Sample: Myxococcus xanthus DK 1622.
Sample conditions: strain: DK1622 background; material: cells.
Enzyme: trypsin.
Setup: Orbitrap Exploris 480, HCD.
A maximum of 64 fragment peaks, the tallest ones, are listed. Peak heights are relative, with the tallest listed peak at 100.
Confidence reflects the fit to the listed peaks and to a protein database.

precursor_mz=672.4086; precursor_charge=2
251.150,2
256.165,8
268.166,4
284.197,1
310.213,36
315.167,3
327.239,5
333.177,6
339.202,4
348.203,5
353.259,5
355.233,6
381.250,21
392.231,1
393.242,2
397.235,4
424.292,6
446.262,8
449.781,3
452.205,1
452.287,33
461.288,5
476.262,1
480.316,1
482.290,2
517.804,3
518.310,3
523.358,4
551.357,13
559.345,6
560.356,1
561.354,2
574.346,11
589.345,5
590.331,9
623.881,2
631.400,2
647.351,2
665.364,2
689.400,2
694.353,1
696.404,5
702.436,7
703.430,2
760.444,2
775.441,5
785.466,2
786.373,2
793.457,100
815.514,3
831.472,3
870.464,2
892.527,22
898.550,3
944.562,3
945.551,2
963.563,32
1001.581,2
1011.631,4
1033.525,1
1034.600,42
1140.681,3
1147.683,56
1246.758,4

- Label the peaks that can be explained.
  [(333.18, "y3+ +EGK"), (446.26, "y4+ +I"), (559.35, "y5+ +I"), (696.40, "y6+ +H"), (793.46, "y7+ +P"), (397.24, "y7++"), (892.53, "y8+ +V"), (963.56, "y9+ +A"), (482.29, "y9++"), (1034.60, "y10+ +A"), (517.80, "y10++"), (1147.68, "y11+ +L"), (574.35, "y11++"), (1246.76, "y12+ +V"), (623.88, "y12++"), (310.21, "b3+ +PVL"), (381.25, "b4+ +A"), (452.29, "b5+ +A"), (551.36, "b6+ +V"), (785.47, "b8+ +PH"), (393.24, "b8++"), (898.55, "b9+ +I"), (449.78, "b9++"), (1011.63, "b10+ +I"), (1140.68, "b11+ +E"), (315.17, "y3-H2O+"), (775.44, "y7-H2O+"), (945.55, "y9-H2O+"), (424.29, "a5+"), (523.36, "a6+"), (251.15, "int(HI)"), (256.17, "int(LAA)"), (268.17, "int(AVP)"), (284.20, "int(VLA)"), (339.20, "int(AAVP)"), (348.20, "int(PHI)"), (355.23, "int(VLAA)"), (461.29, "int(PHII)"), (590.33, "int(PHIIE)"), (647.35, "int(PHIIEG)"), (518.31, "y10++ isotope")]

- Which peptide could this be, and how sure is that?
  PVLAAVPHIIEGK
Reliability: high, 99%

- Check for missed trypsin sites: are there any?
  There are none.

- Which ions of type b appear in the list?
  b3, b4, b5, b6, b8, b9, b10 and b11.

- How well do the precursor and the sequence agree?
  The theoretical value, m/z 672.4059, yields a relative error of +4.0 ppm.

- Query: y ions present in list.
  y3, y4, y5, y6, y7, y8, y9, y10, y11 and y12.